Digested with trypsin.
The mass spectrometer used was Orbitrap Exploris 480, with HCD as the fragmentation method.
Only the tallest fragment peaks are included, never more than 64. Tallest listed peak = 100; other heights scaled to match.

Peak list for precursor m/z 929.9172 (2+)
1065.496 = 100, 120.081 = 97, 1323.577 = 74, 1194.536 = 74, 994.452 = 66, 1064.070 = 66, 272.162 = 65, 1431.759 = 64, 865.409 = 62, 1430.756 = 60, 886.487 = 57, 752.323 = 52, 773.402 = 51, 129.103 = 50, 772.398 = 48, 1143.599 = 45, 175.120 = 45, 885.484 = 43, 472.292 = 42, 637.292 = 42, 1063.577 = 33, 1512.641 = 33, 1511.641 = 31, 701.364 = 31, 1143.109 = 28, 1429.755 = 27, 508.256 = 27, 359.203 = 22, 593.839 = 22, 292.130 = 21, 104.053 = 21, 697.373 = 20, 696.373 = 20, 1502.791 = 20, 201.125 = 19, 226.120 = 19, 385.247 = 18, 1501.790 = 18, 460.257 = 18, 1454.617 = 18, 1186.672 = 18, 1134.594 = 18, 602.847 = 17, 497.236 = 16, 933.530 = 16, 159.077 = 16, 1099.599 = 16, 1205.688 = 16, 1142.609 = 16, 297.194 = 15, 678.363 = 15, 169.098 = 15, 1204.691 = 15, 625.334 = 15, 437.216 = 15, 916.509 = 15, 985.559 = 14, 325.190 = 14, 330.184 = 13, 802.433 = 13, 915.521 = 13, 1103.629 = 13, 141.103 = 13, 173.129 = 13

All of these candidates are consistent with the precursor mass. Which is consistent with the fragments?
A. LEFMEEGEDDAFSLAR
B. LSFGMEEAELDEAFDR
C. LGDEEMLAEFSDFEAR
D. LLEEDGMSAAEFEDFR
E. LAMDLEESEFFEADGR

LSFGMEEAELDEAFDR, listed as B. How many b and y ions does each candidate match? 1 for A, 13 for B, 2 for C, 2 for D and 2 for E.

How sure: very strong
Ion assignments:
175.120	y1+
437.216	y3+
508.256	y4+
637.292	y5+
752.323	y6+
865.409	y7+
994.452	y8+
1065.496	y9+
1194.536	y10+
1323.577	y11+
1454.617	y12+
1511.641	y13+
201.125	b2+
330.184	b3-H2O+
173.129	a2+
292.130	int(SFG)
104.053	immonium M
120.081	immonium F
1512.641	y13+ M+1
Probably co-isolated: TGIITFKGNGLTLLGTPAGVGDKAPSFNVLANDLSPR (4+), giving b2+ 159.077, b3+ 272.162, y3+ 359.203, b4+ 385.247, y4+ 472.292, y6+ 701.364, y7+ 772.398, y8+ 885.484, y13+ 1429.755